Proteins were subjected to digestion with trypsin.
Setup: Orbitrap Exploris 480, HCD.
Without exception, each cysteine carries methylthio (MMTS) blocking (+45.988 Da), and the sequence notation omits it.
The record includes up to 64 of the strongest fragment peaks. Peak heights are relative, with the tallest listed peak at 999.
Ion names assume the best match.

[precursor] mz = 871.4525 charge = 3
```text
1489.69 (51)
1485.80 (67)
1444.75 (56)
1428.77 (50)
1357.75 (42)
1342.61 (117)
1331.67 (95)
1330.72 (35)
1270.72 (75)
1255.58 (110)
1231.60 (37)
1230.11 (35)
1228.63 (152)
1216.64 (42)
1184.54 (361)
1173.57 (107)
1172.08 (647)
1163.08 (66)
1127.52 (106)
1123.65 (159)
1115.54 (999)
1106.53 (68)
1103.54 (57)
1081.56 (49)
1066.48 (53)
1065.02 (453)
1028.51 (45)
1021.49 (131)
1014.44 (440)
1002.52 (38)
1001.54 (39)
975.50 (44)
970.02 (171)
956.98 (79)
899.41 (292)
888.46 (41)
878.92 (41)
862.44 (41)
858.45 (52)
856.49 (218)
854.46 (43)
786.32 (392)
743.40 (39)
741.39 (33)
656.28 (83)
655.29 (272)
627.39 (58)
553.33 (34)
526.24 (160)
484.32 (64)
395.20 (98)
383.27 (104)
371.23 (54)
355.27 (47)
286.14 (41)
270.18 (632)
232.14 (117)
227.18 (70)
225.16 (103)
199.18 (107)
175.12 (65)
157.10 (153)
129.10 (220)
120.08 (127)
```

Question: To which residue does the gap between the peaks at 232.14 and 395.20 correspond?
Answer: The match is tyrosine (Y): gap 163.06, residue mass 163.06.

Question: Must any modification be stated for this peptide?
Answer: Nope.

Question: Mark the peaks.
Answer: imm. F at 120.08 | a2 at 129.10 | b2 at 157.10 | y1 at 175.12 | internal IL-CO at 199.18 | internal IL at 227.18 | y2 at 232.14 | b3 at 270.18 | internal GLD at 286.14 | a4 at 355.27 | b4 at 383.27 | y3 at 395.20 | b5 at 484.32 | y4 at 526.24 | b6-H2O at 553.33 | y5 at 655.29 | b15(2+) at 743.40 | y6 at 786.32 | b8 at 856.49 | y16(2+) at 878.92 | y7 at 899.41 | y17(2+) at 956.98 | y8 at 1014.44 | y18(2+) at 1021.49 | y19(2+) at 1065.02 | y20-H2O(2+) at 1106.53 | y20(2+) at 1115.54 | b11 at 1123.65 | y9 at 1127.52 | y21-H2O(2+) at 1163.08 | y21(2+) at 1172.08 | y10 at 1184.54 | y22(2+) at 1228.63 | y11 at 1255.58 | b12 at 1270.72 | y12 at 1342.61 | b13 at 1357.75 | b14 at 1428.77 | b15 at 1485.80 | y13 at 1489.69

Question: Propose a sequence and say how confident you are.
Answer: GVILTSERPGIFSAGLDLMEMYGR (prob. 99%)